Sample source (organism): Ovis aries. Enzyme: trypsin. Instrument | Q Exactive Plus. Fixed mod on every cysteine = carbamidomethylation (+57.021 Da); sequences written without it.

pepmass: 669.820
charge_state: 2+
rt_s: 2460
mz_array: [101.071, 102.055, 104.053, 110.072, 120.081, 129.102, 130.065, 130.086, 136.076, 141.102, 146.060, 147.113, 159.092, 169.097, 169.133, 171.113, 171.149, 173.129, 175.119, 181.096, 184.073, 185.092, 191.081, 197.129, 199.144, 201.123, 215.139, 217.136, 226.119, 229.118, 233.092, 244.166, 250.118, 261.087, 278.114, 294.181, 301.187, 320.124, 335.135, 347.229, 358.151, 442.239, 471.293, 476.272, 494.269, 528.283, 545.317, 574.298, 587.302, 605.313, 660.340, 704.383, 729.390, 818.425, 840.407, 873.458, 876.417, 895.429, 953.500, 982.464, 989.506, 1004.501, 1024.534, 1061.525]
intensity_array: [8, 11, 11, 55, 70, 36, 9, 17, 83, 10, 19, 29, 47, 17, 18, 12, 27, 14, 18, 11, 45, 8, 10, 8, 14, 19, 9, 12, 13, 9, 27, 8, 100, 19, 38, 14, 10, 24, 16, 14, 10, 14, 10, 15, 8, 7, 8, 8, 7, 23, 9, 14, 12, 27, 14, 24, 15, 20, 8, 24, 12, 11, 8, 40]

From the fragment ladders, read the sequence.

With a charge of 2+, the precursor at m/z 669.820 amounts to 1337.625 Da as a neutral molecule.

y ladder, starting at 19.018 for water plus a proton, read from the C-terminus:
y1 147.113: +128.095 = K
y3 347.229: +200.116 = maybe L/I + S, or T + V; order not shown
y4 476.272: +129.043 = E
y5 605.313: +129.041 = E
y6 704.383: +99.070 = V
y7 818.425: +114.042 = N
y8 1004.501: +186.076 = W
y9 1061.525: +57.024 = G
How far from the last y ion to MH+? 277.11 = maybe N + Y; order not shown

Reading from the N-terminal end, the b series starts at a proton (1.007):
b2 278.114: +277.107 = maybe N + Y; order not shown
b3 335.135: +57.021 = G

That gives [277.107]GWNVEE[200.116]K; these steps do not settle the rest.

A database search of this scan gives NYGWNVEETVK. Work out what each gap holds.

The gap of 277.107 is NY, calculated 277.106.
The gap of 200.116 is TV, calculated 200.116.
Whole peptide: calculated 1337.625 Da, measured 1337.625.

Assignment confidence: firm, 99%
Peak annotations: 102.06 [immonium E] | 129.10 [y1-H2O] | 130.09 [y1-NH3] | 136.08 [immonium Y] | 147.11 [y1] | 159.09 [immonium W] | 250.12 [a2] | 261.09 [b2-NH3] | 278.11 [b2] | 335.14 [b3] | 347.23 [y3] | 358.15 [internal-GWN] | 476.27 [y4] | 587.30 [y5-H2O] | 605.31 [y5] | 704.38 [y6] | 818.43 [y7] | 1004.50 [y8] | 1061.53 [y9]